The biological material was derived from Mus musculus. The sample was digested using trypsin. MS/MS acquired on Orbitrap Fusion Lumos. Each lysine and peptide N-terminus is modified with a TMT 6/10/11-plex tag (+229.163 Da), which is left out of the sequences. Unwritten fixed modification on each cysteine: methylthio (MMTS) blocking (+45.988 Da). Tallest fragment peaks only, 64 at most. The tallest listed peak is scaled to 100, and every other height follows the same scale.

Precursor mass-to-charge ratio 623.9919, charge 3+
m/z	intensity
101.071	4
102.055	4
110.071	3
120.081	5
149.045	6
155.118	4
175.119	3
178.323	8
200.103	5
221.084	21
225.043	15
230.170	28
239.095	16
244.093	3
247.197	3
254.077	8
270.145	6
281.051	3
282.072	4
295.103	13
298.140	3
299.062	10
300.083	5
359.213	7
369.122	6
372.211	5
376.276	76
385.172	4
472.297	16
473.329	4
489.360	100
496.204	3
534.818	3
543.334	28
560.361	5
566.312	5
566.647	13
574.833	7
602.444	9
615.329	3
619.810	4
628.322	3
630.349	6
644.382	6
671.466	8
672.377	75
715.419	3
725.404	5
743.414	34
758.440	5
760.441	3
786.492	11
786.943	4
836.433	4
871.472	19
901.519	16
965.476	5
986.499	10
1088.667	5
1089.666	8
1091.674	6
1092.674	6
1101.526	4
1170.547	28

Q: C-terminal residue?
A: K, that is, lysine.

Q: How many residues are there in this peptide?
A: Residues: 12.

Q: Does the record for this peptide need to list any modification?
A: Yes. Modification(s): phosphorylation on S9.

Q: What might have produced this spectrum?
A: ELAEAQDDS(ph)ILK
Confidence: 99%

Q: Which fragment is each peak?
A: 489.360 [y(2)], 376.276 [y(1)], 672.377 [b(4)], 743.414 [b(5)], 543.334 [b(3)], 230.170 [tag ion], 1170.547 [b(9)-H3PO4], 871.472 [b(6)], 901.519 [y(6)-H3PO4], 472.297 [b(2)], 786.492 [y(5)-H3PO4], 986.499 [b(7)], 602.444 [y(3)], 671.466 [y(4)-H3PO4], 359.213 [b(1)], 644.382 [a(4)], 200.103 [int. AQ], 725.404 [b(5)-H2O], 102.055 [E immonium], 1101.526 [b(8)], 101.071 [Q immonium], 244.093 [int. QD], 715.419 [a(5)], 615.329 [y(9)-H3PO4^2+]

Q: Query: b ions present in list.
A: b1, b2, b3, b4, b5, b6, b7 and b8.

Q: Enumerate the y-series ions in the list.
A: y1, y2 and y3.

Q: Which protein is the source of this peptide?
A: ATP synthase F(0) complex subunit e, mitochondrial (Atp5me, Q06185), residues 60 to 71.

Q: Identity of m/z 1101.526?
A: The ion observed at m/z 1101.526 is b(8). It represents the first 8 residues (ELAEAQDD), charge 1+.